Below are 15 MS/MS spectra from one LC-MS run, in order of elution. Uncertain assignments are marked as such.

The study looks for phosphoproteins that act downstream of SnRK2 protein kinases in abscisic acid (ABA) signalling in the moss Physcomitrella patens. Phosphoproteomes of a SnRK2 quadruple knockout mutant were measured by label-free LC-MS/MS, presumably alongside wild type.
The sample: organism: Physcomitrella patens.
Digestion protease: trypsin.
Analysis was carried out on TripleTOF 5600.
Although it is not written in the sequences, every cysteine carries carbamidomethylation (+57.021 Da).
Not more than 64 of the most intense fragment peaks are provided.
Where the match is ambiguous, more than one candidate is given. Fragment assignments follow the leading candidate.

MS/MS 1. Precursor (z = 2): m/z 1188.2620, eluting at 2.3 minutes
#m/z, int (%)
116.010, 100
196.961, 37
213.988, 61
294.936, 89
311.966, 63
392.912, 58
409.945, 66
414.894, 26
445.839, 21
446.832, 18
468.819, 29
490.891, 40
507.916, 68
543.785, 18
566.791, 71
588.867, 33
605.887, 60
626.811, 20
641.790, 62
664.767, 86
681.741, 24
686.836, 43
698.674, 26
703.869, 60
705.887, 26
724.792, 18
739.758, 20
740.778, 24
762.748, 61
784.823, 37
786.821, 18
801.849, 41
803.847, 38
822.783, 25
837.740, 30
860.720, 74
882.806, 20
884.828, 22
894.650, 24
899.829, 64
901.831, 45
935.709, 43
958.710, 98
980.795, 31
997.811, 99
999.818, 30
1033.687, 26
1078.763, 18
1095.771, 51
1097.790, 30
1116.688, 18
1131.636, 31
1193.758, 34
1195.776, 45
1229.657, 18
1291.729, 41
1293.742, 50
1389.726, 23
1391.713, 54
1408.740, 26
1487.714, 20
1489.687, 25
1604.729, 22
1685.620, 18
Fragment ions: none
Proposed peptide: unassigned

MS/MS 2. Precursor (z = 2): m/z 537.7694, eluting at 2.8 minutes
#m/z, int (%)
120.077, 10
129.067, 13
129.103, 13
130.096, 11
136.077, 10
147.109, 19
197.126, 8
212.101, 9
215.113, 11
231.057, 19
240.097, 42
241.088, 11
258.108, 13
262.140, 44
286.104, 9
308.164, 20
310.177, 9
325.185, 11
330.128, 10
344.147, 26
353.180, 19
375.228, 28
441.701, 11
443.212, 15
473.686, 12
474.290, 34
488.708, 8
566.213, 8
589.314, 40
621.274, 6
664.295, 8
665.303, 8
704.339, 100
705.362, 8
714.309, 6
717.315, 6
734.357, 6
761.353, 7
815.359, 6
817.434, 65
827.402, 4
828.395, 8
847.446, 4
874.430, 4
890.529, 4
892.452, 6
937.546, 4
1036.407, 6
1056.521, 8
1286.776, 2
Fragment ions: {"704.339": "y6+", "817.434": "y7+", "262.140": "y2+", "240.097": "b2-H2O+", "589.314": "y5+", "474.290": "y4+", "375.228": "y3+", "344.147": "IDD internal", "353.180": "b3-H2O+", "443.212": "IDDV internal", "129.103": "y1-H2O+", "258.108": "b2+", "330.128": "DDV internal"}
Proposed peptide: EQIDDVLDK (almost certain, 99%)
Modified residues: none
Precursor mass error: +0.2 ppm
Order not shown by the fragments: E1-Q2, D8-K9

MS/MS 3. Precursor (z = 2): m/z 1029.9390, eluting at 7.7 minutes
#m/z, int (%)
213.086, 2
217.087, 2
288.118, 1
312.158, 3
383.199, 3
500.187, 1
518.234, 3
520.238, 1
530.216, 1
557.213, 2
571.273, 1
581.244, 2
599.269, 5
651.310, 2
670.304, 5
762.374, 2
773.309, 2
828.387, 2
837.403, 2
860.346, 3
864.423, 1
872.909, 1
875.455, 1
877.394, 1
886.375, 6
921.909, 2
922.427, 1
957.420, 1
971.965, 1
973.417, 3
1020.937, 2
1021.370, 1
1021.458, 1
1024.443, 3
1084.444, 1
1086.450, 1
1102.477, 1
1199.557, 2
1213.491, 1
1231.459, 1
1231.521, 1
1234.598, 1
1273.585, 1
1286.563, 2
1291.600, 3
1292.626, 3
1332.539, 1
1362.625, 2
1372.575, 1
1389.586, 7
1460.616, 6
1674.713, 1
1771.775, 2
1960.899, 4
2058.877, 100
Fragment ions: {"2058.877": "prec+", "1389.586": "y13+", "886.375": "y17++", "1460.616": "y14+", "599.269": "b6+", "670.304": "b7+", "1291.600": "y13-H3PO4+", "312.158": "PDV internal", "973.417": "y9+", "860.346": "y8+", "921.909": "y18++", "828.387": "b9+", "773.309": "y7+", "1020.937": "prec-H2O++", "1362.625": "y14-H3PO4+", "837.403": "y17-H3PO4++", "762.374": "y8-H3PO4+", "1199.557": "b12+", "1771.775": "y17+", "1286.563": "b13+", "1102.477": "y10+", "1086.450": "b11+", "288.118": "b3+", "875.455": "y9-H3PO4+", "957.420": "b10+", "1234.598": "y12-H3PO4+", "1674.713": "y16+", "872.909": "y18-H3PO4++", "1213.491": "y11-H2O+", "877.394": "y17-H2O++", "571.273": "a6+", "1231.521": "y11+", "1084.444": "y10-H2O+", "1332.539": "y12+", "1372.575": "y13-NH3+"}
Proposed peptide: SEAPDVAGTEELSSESGS(+79.97)VK (about even, 45%); else SEAPDVAGTEELSSES(+79.97)GSVK (less likely, 35%); else SEAPDVAGTEELSS(+79.97)ESGSVK (less likely, 20%)

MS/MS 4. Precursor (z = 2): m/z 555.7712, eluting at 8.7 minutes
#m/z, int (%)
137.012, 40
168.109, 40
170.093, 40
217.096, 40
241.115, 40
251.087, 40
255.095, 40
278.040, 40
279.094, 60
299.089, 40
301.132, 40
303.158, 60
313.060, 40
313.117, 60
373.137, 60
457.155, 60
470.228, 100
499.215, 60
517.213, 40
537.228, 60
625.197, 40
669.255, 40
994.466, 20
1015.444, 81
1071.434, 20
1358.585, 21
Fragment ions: none
Proposed peptide: no confident match

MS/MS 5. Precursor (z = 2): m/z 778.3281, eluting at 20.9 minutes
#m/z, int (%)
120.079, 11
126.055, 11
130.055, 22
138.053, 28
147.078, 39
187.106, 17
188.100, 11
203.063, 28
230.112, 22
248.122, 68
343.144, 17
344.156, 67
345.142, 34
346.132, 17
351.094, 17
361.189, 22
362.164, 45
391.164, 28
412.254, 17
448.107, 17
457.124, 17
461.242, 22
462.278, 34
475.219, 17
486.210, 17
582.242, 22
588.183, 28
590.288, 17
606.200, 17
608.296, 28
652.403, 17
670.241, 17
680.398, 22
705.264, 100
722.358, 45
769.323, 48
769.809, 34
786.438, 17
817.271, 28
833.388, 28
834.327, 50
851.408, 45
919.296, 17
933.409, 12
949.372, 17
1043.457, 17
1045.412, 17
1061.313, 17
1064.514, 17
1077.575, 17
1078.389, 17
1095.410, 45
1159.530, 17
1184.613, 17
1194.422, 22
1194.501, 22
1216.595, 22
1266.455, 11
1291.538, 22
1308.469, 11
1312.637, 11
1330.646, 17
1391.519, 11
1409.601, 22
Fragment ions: none
Proposed peptide: no reliable match

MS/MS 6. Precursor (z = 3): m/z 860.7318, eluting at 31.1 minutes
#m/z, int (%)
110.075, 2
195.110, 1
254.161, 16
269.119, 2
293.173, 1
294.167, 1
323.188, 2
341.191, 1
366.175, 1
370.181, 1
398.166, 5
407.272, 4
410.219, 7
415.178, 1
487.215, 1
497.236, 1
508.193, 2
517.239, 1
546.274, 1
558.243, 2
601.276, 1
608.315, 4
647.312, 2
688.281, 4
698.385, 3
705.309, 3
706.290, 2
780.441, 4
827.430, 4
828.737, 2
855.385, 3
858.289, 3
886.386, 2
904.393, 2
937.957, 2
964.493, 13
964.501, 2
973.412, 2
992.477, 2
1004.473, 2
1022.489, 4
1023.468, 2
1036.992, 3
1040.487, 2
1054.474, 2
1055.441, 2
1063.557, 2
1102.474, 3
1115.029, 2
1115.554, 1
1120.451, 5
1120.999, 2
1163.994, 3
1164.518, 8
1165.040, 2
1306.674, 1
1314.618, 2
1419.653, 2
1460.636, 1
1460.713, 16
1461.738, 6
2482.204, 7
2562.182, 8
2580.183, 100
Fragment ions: {"2580.183": "prec+", "254.161": "b2+", "1460.713": "y12+", "964.493": "y7+", "410.219": "b4-H3PO4+", "1120.451": "b10+", "398.166": "EPGN internal", "688.281": "b6-H2O+", "407.272": "y3+", "827.430": "y6+", "1022.489": "b10-H3PO4+", "608.315": "b6-H3PO4+", "1102.474": "b10-H2O+", "698.385": "y5+", "1163.994": "y20++", "1036.992": "y18++", "1063.557": "y8+", "508.193": "b4+", "323.188": "b3-H2O+", "706.290": "b6+", "904.393": "b8+", "886.386": "b8-H2O+", "937.957": "y16++", "973.412": "b9-H2O+", "1115.029": "y20-H3PO4++", "1419.653": "b14-H3PO4+", "341.191": "b3+", "366.175": "EVH internal", "487.215": "b9-H2O++", "497.236": "PGNEV internal"}
Proposed peptide: RPSS(+79.97)PTPTSEPGNEVHEYQFLK (highly likely, 95%)
Modified residues: phosphorylation on S4
Precursor mass error: +1.6 ppm
Order not shown by the fragments: R1-P2, P5-T6, P7-T8, S9-E10, P11-E14, Y18-Q19, F20-K22

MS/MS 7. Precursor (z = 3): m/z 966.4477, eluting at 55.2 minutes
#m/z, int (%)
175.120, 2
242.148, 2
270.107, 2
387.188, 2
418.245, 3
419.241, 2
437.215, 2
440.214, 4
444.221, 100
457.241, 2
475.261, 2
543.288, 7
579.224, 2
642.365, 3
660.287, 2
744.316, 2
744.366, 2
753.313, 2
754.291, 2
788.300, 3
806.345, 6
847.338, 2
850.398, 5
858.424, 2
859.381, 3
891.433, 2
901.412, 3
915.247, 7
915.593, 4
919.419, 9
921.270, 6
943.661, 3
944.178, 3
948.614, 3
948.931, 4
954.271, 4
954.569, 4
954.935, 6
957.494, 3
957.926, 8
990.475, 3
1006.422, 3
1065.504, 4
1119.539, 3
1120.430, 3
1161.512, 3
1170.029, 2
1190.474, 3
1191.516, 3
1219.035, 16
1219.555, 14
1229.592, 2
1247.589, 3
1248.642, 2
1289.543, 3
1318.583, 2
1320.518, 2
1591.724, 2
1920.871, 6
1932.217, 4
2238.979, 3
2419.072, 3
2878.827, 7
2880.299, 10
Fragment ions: none
Proposed peptide: no peptide assigned

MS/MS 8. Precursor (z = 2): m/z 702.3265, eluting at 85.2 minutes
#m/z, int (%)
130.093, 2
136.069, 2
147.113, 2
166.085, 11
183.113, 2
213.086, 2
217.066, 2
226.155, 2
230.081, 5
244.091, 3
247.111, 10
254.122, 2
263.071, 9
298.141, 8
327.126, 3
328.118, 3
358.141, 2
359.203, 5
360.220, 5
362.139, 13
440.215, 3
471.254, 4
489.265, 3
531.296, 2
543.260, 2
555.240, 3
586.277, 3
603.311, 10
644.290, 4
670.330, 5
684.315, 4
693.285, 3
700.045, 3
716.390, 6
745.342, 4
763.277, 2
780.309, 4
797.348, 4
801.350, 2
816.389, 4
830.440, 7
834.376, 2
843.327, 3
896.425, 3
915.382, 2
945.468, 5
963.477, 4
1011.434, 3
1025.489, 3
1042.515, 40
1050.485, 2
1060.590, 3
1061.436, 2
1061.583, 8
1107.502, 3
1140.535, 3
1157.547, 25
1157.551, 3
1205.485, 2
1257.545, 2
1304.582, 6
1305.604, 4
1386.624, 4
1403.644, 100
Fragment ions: {"1403.644": "prec+", "1042.515": "y9+", "1157.547": "y10+", "362.139": "b3+", "247.111": "b2+", "603.311": "y5+", "298.141": "b3-CH4SO+", "830.440": "y7+", "1304.582": "y11+", "716.390": "y6+", "360.220": "y3+", "670.330": "prec-CH4SO++", "945.468": "y8+", "471.254": "y4-H2O+", "644.290": "y11-NH3++", "489.265": "y4+", "586.277": "y5-NH3+", "1025.489": "y9-NH3+", "1140.535": "y10-NH3+", "440.215": "PDNL internal", "1257.545": "b11+", "801.350": "b7+", "915.382": "b8+", "147.113": "y1+", "183.113": "b2-CH4SO+"}
Proposed peptide: VM(+15.99)DPDNLNENVK (almost certain, 99%)
Modified residues: oxidation on M2
Precursor mass error: -1.0 ppm
Order not shown by the fragments: N10-V11

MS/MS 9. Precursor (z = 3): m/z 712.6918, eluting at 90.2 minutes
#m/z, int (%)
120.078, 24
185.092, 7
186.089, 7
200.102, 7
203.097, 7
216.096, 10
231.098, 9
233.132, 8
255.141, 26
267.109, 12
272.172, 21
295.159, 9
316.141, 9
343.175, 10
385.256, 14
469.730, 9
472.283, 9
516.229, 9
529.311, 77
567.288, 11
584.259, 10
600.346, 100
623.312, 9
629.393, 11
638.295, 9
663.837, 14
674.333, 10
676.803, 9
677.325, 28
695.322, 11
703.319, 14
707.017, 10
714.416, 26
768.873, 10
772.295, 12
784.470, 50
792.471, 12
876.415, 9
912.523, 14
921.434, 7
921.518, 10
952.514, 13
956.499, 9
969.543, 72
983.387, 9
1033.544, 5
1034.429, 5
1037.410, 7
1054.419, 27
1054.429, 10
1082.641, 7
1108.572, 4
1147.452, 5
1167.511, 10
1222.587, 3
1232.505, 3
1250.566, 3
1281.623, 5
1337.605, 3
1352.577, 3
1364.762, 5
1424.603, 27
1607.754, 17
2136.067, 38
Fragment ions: {"600.346": "y6+", "529.311": "y5+", "969.543": "y10+", "784.470": "y8+", "2136.067": "prec+", "255.141": "y2-NH3+", "120.078": "imm F", "272.172": "y2+", "1607.754": "b15+", "385.256": "y3+", "912.523": "y9+", "703.319": "b13-H2O++", "952.514": "y10-NH3+", "772.295": "b6+", "216.096": "b2+", "674.333": "b6-H3PO4+", "1054.429": "b9+", "584.259": "b10++", "707.017": "prec-NH3+++", "768.873": "b14++", "1167.511": "b10+", "472.283": "y4+", "676.803": "b12++", "876.415": "b17++", "983.387": "b8+", "1082.641": "y11+", "200.102": "QA internal", "1037.410": "b9-NH3+", "1364.762": "y14+", "1352.577": "b12+"}
Proposed peptide: NTS(+79.97)FKNPNAIGQALAGSLPR (highly likely, 90%); else NT(+79.97)SFKNPNAIGQALAGSLPR (less likely, 5%)
Modified residues: phosphorylation on S3
Precursor mass error: +0.5 ppm
Order not shown by the fragments: N1-T2, S3-N6, P7-N8, A13-L14, P19-R20

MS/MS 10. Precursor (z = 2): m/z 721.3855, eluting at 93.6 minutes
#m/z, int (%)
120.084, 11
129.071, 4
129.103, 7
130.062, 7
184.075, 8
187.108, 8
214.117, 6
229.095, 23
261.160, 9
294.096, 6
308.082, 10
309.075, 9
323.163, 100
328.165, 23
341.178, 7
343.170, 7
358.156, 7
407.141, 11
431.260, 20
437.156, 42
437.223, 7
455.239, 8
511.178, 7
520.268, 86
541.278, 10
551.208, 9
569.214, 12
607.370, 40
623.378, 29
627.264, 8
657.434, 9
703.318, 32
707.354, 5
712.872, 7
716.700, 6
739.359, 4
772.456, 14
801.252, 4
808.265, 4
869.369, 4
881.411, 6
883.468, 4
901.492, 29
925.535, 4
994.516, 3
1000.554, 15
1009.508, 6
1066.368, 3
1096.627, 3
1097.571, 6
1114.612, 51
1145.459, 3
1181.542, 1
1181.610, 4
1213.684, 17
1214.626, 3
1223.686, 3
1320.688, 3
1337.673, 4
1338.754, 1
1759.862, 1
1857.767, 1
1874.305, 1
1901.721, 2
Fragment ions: {"1114.612": "y10+", "901.492": "y8+", "229.095": "b2+", "328.165": "b3+", "431.260": "y4+", "1213.684": "y11+", "1000.554": "y9+", "772.456": "y7+", "541.278": "b5+", "261.160": "y2+", "657.434": "y6+", "129.103": "y1-H2O+", "712.872": "prec-NH3++", "881.411": "b8-NH3+", "1097.571": "y10-NH3+", "1181.610": "b11+"}
Proposed peptide: NNVNVEDLLGLNK (almost certain, 99%)
Modified residues: none
Precursor mass error: -0.6 ppm
Order not shown by the fragments: G10-L11, N12-K13

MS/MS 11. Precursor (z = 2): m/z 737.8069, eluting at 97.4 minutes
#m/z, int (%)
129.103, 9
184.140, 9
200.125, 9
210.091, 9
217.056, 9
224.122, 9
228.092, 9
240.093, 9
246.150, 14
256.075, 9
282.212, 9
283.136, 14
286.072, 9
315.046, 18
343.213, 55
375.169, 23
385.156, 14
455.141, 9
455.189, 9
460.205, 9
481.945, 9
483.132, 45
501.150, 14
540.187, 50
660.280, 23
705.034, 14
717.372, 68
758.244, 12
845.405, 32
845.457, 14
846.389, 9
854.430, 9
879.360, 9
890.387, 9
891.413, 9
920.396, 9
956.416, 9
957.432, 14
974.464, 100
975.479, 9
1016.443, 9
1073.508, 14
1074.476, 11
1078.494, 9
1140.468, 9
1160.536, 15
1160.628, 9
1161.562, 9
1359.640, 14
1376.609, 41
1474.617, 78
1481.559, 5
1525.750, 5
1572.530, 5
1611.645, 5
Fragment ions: {"974.464": "y8+", "1474.617": "prec+", "717.372": "y6+", "343.213": "y3+", "483.132": "b4-H2O+", "375.169": "PYN internal", "660.280": "b6-H3PO4+", "315.046": "b2+", "501.150": "b4+", "957.432": "y8-NH3+", "758.244": "b6+", "920.396": "b8-H3PO4+"}
Proposed peptide: S(+79.97)M(+15.99)SVEQPYNPAR (highly likely, 90%)
Modified residues: phosphorylation on S1 and oxidation on M2
Precursor mass error: +2.2 ppm
Order not shown by the fragments: S1-M2, S3-V4, E5-Q6, P7-N9, P10-R12

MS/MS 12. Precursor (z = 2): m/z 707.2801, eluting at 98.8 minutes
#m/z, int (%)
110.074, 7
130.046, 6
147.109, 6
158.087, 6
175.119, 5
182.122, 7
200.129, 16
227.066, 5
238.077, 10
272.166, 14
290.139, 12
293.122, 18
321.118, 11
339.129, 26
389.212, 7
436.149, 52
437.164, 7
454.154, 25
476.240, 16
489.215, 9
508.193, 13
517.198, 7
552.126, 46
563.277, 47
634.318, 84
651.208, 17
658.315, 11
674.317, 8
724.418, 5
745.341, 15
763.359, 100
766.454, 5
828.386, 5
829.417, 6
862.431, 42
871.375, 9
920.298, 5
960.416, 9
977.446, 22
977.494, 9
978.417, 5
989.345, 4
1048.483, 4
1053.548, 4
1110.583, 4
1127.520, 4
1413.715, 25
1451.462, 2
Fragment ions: {"763.359": "y7+", "634.318": "y6+", "563.277": "y5+", "552.126": "b5+", "862.431": "y8+", "339.129": "b4-H3PO4+", "454.154": "b5-H3PO4+", "977.446": "y9+", "651.208": "b6+", "476.240": "y4+", "745.341": "y7-H2O+", "960.416": "y9-NH3+", "389.212": "y3+", "175.119": "y1+", "920.298": "b9-H2O+", "1048.483": "y10+"}
Proposed peptide: (-17.03)-QSS(+79.97)ADVEASSVDR (about even, 60%); else (-17.03)-QS(+79.97)SADVEASSVDR (about even, 40%)

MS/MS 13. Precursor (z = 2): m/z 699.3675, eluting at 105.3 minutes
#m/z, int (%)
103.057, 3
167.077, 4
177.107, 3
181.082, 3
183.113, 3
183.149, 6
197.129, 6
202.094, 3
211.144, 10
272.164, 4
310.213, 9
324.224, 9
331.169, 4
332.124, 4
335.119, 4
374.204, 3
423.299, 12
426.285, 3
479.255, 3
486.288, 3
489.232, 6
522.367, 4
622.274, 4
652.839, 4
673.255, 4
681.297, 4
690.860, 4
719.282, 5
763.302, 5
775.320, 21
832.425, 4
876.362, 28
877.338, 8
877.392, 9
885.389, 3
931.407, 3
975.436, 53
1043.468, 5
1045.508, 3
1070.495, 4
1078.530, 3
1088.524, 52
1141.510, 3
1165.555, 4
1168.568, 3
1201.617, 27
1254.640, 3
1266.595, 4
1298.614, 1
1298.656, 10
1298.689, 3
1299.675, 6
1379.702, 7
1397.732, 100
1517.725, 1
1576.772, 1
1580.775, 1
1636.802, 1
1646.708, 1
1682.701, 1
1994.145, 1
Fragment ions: none
Proposed peptide: not identified

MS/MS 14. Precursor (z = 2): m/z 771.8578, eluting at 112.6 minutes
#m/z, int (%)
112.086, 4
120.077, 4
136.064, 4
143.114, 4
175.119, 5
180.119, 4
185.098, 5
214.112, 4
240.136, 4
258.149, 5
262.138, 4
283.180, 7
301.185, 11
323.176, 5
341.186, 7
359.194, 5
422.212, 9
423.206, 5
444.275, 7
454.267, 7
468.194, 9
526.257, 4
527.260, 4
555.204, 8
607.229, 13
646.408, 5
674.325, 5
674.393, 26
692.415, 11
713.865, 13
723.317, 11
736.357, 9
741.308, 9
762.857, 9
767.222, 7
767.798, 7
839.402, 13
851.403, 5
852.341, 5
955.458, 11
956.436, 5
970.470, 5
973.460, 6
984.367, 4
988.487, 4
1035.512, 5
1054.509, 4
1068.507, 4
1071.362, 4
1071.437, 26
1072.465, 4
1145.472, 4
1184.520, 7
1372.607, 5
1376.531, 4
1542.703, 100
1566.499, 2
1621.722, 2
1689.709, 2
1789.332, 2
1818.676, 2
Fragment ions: {"1542.703": "prec+", "1071.437": "y10+", "723.317": "y7-H2O+", "301.185": "y3+", "468.194": "y4+", "741.308": "y7+", "762.857": "prec-H2O++", "341.186": "b4-H2O+", "454.267": "b5-H2O+", "1184.520": "y11+", "973.460": "y10-H3PO4+", "258.149": "b3+", "359.194": "b4+", "674.325": "b7+", "852.341": "y8-NH3+", "970.470": "b10-H2O+", "1372.607": "y13+", "240.136": "b3-H2O+", "988.487": "b10+"}
Proposed peptide: GLSTLSDQSVSS(+79.97)PGK (highly likely, 95%)
Modified residues: phosphorylation on S12
Precursor mass error: +2.3 ppm
Order not shown by the fragments: G1-L2, S6-D7, S9-V10, P13-K15

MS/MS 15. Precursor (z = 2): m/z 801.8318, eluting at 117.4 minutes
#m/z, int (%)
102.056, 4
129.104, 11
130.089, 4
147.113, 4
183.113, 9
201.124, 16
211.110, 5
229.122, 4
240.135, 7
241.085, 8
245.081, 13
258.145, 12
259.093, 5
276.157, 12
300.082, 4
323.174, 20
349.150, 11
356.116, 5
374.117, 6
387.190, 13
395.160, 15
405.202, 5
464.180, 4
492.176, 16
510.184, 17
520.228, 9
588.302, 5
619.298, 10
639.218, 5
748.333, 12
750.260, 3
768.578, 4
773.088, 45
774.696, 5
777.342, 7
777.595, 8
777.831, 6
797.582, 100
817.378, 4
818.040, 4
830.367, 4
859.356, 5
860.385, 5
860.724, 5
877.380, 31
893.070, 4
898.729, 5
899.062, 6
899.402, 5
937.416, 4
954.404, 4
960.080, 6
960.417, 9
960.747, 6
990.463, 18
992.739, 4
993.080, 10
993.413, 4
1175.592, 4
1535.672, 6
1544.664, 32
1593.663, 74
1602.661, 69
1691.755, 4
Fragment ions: {"1602.661": "prec+", "387.190": "b3+", "276.157": "y2+", "258.145": "b2+", "129.104": "y1-H2O+", "520.228": "y4+", "240.135": "b2-H2O+", "405.202": "y3+", "102.056": "a1+", "130.089": "y1-NH3+", "147.113": "y1+"}
Proposed peptide: EKEKDGAASS(+79.97)DEEK (less likely, 35%); else EKEKDGAAS(+79.97)SDEEK (less likely, 35%)